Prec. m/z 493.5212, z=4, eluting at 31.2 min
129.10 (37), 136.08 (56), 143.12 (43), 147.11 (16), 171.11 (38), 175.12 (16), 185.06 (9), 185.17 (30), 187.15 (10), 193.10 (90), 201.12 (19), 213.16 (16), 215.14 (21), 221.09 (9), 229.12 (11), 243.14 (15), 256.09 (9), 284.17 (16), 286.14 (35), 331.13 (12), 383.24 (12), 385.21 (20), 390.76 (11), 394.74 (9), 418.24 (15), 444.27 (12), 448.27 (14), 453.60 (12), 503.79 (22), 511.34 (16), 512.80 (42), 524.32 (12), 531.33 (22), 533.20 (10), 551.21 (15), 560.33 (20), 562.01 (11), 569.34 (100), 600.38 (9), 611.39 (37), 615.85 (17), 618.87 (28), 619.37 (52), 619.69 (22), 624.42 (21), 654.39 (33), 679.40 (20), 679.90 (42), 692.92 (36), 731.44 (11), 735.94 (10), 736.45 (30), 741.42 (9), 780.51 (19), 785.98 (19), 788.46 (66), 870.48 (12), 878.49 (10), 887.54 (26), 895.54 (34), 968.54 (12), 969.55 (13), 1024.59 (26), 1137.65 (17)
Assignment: GYDSAGIAVLEDGVIKVHK
Est. probability: 0.99
Mods: none | Chemical formula: C88H143N23O28 | Theoretical neutral mass: 1970.0473 Da | Protein: Glutamine--fructose-6-phosphate aminotransferase [isomerizing] (glmS, A0A1M6E4Q7) | Position in protein: 28-46 | Neutral mass: 1970.056 Da | Order not shown by the fragments: G1-Y2, D3-G6, G13-V14
Peak annotations: 129.10 y1-18, 136.08 imm(Y), 147.11 y1, 171.11 y4^3+, 185.17 int(VL-28), 193.10 a2, 213.16 int(VL), 215.14 int(LE-28), 221.09 b2, 243.14 int(LE), 284.17 y2, 331.13 int(DSAG), 383.24 y3, 385.21 int(DGVI), 390.76 y7^2+, 448.27 y8^2+, 503.79 y9-18^2+, 511.34 y4, 512.80 y9^2+, 533.20 b6-18, 551.21 b6, 560.33 y10-18^2+, 569.34 y10^2+, 618.87 y11^2+, 624.42 y5, 654.39 y12^2+, 780.51 y7, 895.54 y8, 1024.59 y9, 1137.65 y10

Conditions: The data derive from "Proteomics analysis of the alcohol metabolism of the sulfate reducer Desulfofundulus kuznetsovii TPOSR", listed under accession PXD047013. The sample is from Desulfofundulus sp. TPOSR. Cleavage enzyme: trypsin. Precursors were fragmented using HCD; instrument: Orbitrap Exploris 480.